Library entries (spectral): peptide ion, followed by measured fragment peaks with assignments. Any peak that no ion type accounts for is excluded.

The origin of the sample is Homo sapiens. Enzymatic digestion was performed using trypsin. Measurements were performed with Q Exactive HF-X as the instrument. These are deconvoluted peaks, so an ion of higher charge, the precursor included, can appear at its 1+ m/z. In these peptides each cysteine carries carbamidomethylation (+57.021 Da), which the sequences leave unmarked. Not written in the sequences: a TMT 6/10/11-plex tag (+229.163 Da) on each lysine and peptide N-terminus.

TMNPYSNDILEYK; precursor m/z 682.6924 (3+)
BEGIN PEAKS
(136.076,329) [imm Y]
(230.171,1000) [cleaved tag]
(317.110,48) [internal SND]
(331.218,37) [b1]
(376.276,250) [y1]
(462.259,62) [b2]
(539.340,156) [y2]
(576.302,335) [b3]
(668.382,114) [y3]
(673.355,44) [b4]
(781.467,78) [y4]
(808.423,38) [a5]
(836.419,41) [b5]
(1152.521,85) [b8]
END PEAKS
Probability correct: 0.99